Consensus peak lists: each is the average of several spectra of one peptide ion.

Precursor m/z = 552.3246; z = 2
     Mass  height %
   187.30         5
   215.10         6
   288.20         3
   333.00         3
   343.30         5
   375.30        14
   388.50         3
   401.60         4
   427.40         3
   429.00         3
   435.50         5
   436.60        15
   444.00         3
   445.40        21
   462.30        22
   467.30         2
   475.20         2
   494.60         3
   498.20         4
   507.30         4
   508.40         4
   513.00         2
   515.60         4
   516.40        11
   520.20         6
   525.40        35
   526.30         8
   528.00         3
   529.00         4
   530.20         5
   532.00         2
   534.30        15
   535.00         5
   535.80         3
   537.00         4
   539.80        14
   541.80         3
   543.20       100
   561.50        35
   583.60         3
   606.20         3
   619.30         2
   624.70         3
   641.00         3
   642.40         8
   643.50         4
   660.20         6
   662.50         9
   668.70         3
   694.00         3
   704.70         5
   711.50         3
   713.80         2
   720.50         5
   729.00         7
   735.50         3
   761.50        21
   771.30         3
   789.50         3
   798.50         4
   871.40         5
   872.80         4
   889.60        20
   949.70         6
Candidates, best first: {"TLQTVVSSLR": 0.99}
Mods: none
Elemental formula: C47H86N14O16
Calculated monoisotopic mass: 1102.6346 Da
Cleavages seen: 6 of 9
Source protein: Exocyst complex component sec10 (sec10, O13705)
Residues: 353-362
Order not shown by the fragments: T1-L2, T4-V5, L9-R10
Annotated peaks: 187.30 (a2), 215.10 (b2), 288.20 (y2), 343.30 (b3), 375.30 (y3), 445.40 (y8++ or y4-NH3), 462.30 (y4), 525.40 (b5-H2O), 561.50 (y5), 642.40 (b6), 711.50 (b7-H2O), 761.50 (y7), 798.50 (b8-H2O), 889.60 (y8)

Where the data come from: Source organism: Schizosaccharomyces pombe. The data were collected using CID fragmentation. Fragment m/z values are accurate only to about 0.5.